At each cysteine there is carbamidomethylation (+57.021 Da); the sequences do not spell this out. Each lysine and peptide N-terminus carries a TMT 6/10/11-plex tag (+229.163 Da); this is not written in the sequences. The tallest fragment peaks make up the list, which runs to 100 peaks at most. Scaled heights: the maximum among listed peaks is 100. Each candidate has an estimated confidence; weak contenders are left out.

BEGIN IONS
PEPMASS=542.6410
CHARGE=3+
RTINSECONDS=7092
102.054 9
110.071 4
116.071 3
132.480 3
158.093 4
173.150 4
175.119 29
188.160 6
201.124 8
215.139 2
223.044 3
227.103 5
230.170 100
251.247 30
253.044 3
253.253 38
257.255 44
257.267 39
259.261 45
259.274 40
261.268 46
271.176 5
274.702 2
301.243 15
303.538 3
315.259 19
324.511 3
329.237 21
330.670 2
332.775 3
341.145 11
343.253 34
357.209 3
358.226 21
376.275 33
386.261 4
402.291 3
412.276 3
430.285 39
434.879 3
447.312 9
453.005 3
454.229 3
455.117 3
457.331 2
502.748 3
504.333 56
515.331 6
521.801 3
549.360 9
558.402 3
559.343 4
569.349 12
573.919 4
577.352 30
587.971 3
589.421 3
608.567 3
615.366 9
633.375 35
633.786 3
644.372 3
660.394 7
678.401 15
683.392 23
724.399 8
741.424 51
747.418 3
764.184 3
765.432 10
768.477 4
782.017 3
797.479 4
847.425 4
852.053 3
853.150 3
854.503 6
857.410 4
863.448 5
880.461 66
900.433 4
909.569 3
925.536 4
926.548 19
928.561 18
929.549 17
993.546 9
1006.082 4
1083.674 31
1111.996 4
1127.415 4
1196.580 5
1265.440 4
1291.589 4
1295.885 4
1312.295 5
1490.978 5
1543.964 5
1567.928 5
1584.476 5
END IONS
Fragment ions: y_1 at 376.275, y_2 at 447.312, y_3 at 504.333, y_4 at 633.375, b_1 at 329.237, b_2 at 430.285, b_3 at 577.352, b_4 at 678.401, b_5 at 765.432, b_6 at 880.461, b_7 at 993.546, y_4-H2O at 615.366, b_2-H2O at 412.276, b_3-H2O at 559.343, b_4-H2O at 660.394, b_5-H2O at 747.418, a_1 at 301.243, a_2 at 402.291, a_3 at 549.360, E immonium at 102.054, cleaved tag at 230.170
Match: VTFTSDIEGAK
Posterior probability: 0.99
Modifications: only the fixed ones
Elemental formula: C67[13C]8H122N14[15N]2O23
Mass error: -4.1 ppm
Bond coverage: 10 of 10
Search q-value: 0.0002
Protein: Uncharacterized protein (MGAL_10B007857, A0A8B6DKJ4)
Protein positions: 500-510
Organism: Mytilus galloprovincialis
Observed mass: 1624.901 Da
Residues whose order the peaks leave open: none

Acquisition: Taxon: Mytilus galloprovincialis. Experimental condition: material: oocytes; multiplexed conditions: seawater control, DMSO 1.5 M, ethylene glycol 1.5 M, each cryoprotectant with flash freezing or monitored slow freezing; fraction: 5. Peptides were generated by digestion with trypsin. Tandem mass spectra were obtained on LTQ Orbitrap Elite.